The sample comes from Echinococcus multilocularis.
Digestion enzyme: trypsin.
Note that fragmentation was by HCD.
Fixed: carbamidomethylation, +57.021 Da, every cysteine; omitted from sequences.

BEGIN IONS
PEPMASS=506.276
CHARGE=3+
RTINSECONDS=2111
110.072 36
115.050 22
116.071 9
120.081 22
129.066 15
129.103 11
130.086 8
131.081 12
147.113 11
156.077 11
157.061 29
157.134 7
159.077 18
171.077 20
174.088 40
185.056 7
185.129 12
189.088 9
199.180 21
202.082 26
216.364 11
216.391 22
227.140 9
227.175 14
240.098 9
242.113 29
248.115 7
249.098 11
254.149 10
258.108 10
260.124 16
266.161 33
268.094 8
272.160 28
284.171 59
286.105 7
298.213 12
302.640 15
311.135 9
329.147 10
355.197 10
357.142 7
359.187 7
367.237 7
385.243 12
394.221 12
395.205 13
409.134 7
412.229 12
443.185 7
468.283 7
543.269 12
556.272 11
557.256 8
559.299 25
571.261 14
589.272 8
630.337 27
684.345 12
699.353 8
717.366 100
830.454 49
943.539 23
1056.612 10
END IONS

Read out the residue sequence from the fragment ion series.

Precursor: m/z 506.276; charge: 3+; neutral mass: 1515.806 Da.

y series, C-terminal residue first, counted from water plus a proton (19.018):
y1 147.113: +128.095 = K
y2 284.171: +137.058 = H
y3 412.229: +128.058 = Q
y4 559.299: +147.070 = F
y5 630.337: +71.038 = A
y6 717.366: +87.029 = S
y7 830.454: +113.088 = L/I
y8 943.539: +113.085 = L/I
y9 1056.612: +113.073 = L/I
Interval from the last y ion to the full peptide (MH+): 460.20 = a gap, left open

Combined: [gap 460.20]LLLSAFQHK. These steps give only the mass of each gap. Mass does not tell L from I, so L stands for either.

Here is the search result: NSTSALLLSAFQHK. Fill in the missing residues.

460.20: NSTSA, 460.192 by calculation
The peptide's calculated mass is 1515.805 Da.

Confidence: near certain
Annotation:
m/z 717.37: y6
m/z 284.17: y2
m/z 830.45: y7
m/z 174.09: a2
m/z 110.07: Imm-H
m/z 266.16: y2-H2O
m/z 242.11: internal TSA-H2O
m/z 272.16: internal SAL
m/z 630.34: y5
m/z 202.08: b2
m/z 559.30: y4
m/z 943.54: y8
m/z 120.08: Imm-F
m/z 199.18: internal LL-CO
m/z 171.08: internal ST-H2O
m/z 159.08: internal SA
m/z 260.12: internal TSA
m/z 227.18: internal LL
m/z 395.21: y3-NH3
m/z 412.23: y3
m/z 131.08: internal SA-CO
m/z 185.13: internal AL
m/z 394.22: y3-H2O
m/z 298.21: internal ALL
m/z 385.24: internal SALL
m/z 556.27: b6-H2O
m/z 129.10: y1-H2O
m/z 147.11: y1
m/z 254.15: internal SAL-H2O
m/z 1056.61: y9
m/z 189.09: internal ST
m/z 557.26: b6-NH3
m/z 130.09: y1-NH3
m/z 699.35: y6-H2O
m/z 157.13: internal AL-CO
m/z 443.19: b5-H2O
m/z 185.06: b2-NH3
m/z 286.11: b3-NH3
m/z 359.19: y6++